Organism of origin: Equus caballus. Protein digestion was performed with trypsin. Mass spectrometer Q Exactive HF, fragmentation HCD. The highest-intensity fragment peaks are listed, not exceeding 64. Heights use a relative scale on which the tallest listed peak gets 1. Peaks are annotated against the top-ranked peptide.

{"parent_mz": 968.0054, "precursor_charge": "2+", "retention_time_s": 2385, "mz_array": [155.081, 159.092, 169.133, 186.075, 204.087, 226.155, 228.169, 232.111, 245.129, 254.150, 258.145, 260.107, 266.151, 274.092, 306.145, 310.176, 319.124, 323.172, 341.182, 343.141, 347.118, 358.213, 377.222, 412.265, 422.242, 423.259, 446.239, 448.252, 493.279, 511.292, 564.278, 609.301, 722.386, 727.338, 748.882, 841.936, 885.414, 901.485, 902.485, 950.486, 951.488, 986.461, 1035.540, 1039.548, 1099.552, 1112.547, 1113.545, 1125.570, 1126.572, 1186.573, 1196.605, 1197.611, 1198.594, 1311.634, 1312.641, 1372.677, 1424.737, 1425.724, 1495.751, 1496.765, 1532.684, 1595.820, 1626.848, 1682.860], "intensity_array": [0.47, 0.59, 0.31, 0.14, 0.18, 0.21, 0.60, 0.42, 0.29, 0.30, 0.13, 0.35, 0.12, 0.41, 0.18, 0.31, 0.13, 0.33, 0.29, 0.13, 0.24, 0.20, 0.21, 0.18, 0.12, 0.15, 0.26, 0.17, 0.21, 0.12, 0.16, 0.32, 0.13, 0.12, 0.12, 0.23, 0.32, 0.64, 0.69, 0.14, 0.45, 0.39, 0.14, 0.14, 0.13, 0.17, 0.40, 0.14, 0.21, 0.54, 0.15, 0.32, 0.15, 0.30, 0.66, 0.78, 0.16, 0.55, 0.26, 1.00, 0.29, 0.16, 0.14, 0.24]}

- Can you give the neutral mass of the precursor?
  Result 1933.996 Da; calc: (m/z − 1.00728) × 2.

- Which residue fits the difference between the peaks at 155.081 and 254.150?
  Peak-to-peak difference 99.069; matches valine (V), residue mass 99.068.

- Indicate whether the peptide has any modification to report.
  No, nothing to report.

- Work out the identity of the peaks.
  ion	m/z
b2	155.081
a3	226.155
b3	254.150
internal SVA	258.145
y2	310.176
b4-H2O	323.172
b4	341.182
b5-H2O	422.242
y3	423.259
b6-H2O	493.279
b6	511.292
y7	901.485
y7 M+1	902.485
y9	1125.570
y10	1196.605
y11	1311.634
y12	1424.737
y13	1495.751

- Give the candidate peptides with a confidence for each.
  {"GPVSVAIDASHPSFFLYK": 0.99}

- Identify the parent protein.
  Cathepsin S (CTSS, F6VUW2), residues 247 to 264 (shared; other genes: 1).

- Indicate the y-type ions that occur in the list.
  y2, y3, y7, y9, y10, y11, y12 and y13.

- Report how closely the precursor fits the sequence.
  Against the calculated m/z of 968.0042, the error is +1.3 ppm.